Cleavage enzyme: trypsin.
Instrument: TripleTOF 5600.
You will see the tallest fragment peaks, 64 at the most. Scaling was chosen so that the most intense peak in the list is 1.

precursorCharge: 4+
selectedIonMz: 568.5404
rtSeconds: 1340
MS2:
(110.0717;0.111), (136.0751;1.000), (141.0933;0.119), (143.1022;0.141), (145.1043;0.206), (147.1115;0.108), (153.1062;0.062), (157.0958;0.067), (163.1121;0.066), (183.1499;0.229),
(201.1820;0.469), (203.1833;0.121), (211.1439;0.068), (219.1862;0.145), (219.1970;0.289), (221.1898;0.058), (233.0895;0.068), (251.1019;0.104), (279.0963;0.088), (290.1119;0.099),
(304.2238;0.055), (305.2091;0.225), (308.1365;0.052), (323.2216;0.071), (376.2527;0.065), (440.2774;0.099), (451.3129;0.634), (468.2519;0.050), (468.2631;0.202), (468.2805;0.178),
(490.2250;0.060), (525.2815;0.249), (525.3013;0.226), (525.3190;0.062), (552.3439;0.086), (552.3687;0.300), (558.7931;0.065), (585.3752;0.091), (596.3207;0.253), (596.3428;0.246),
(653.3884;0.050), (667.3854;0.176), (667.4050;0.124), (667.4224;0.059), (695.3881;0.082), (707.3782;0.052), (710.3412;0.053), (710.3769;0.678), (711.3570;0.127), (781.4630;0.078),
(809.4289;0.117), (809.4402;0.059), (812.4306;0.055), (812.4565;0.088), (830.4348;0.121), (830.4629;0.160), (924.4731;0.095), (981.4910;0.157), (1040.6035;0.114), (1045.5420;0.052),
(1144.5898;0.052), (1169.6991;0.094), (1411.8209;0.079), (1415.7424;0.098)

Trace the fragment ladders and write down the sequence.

Charge 4+ and m/z 568.5404 put the neutral mass of the precursor at 2270.132 Da.

From a start of water plus a proton (19.018), the y ions read from the C-terminal end:
y1 451.3129: +432.2951 = K(+304.21)
y2 552.3687: +101.0558 = T
y3 667.3854: +115.0167 = D
y4 830.4629: +163.0775 = Y
y6 1040.6035: +210.1406 = possibly L/I + P
Final y -> MH+: 1230.54 = residues left unassigned

b series from the N-terminal end, starting value H+ (1.007):
b1 468.2805: +467.2732 = Y with the terminal +304.21
b2 525.3013: +57.0208 = G
b3 596.3428: +71.0415 = A
b4 710.3769: +114.0341 = N
b5 809.4402: +99.0633 = V
b6 924.4731: +115.0329 = D
b7 981.4910: +57.0179 = G

From b 981.4910, y 1040.6035 and the neutral mass: 250.05 = residues left unassigned

So far the sequence reads (itraq8)-YGANVDG<gap 250.05><gap 210.1406>YDTK(itraq8), with masses in place of the unread parts.

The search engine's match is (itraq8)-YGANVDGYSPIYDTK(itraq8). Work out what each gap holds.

YS weighs 250.095, for the gap of 250.05.
PI weighs 210.137, for the gap of 210.1406.
Calculated mass 2270.168 Da; observed 2270.132 Da.

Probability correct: 0.99
Peak labels: 136.0751 imm(Y) | 183.1499 internal PI-28 | 211.1439 internal PI | 233.0895 internal YS-18 | 251.1019 internal YS | 279.0963 internal YD | 305.2091 whole tag | 440.2774 a1 | 451.3129 y1 | 468.2805 b1 | 525.3013 b2 | 552.3687 y2 | 596.3428 b3 | 667.3854 y3 | 710.3769 b4 | 781.4630 a5 | 809.4402 b5 | 812.4565 y4-18 | 830.4629 y4 | 924.4731 b6 | 981.4910 b7 | 1040.6035 y6 | 1144.5898 b8